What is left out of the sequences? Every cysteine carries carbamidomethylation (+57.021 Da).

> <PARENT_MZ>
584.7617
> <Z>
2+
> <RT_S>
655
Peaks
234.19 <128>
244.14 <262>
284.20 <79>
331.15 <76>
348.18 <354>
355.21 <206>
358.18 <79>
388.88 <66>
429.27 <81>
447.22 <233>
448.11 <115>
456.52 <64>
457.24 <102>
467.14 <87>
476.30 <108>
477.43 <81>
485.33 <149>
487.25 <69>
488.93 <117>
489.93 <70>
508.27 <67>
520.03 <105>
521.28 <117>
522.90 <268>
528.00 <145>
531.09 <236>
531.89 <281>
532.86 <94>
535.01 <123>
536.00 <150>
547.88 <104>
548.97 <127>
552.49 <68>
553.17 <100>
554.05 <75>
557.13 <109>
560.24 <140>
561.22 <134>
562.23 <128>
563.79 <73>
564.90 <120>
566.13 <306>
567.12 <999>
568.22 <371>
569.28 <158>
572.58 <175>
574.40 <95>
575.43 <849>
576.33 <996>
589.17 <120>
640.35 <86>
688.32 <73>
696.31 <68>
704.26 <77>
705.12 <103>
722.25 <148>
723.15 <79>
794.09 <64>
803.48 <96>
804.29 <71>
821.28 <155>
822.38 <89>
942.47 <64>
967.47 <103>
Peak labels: y2 234.19; y3-NH3 331.15; y3 348.18; y4-H2O 429.27; y4 447.22; y5 560.24; parent-H2O++ 575.43; y6 688.32; b6-H2O 704.26; b6-NH3 705.12; b6 722.25; b6 iso1 723.15; y7 803.48; b7 821.28; b7 iso1 822.38
Candidates:
1) SDM[+31.9898]DQIVNSK (85%)
Elemental formula: C45H77N13O21S | Calculated mass: 1167.5078 Da | Mass error: +0.9 ppm | Explained intensity: 25% | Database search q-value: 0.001

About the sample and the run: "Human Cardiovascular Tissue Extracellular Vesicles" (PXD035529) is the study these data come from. Experimental condition: organism: Homo sapiens; material: aortic valve tissue extracellular vesicles. The enzyme used for digestion was trypsin. MS instrument: Orbitrap Fusion Lumos | fragmentation: CID. Fragments were measured at unit resolution, so match them within 0.5 m/z.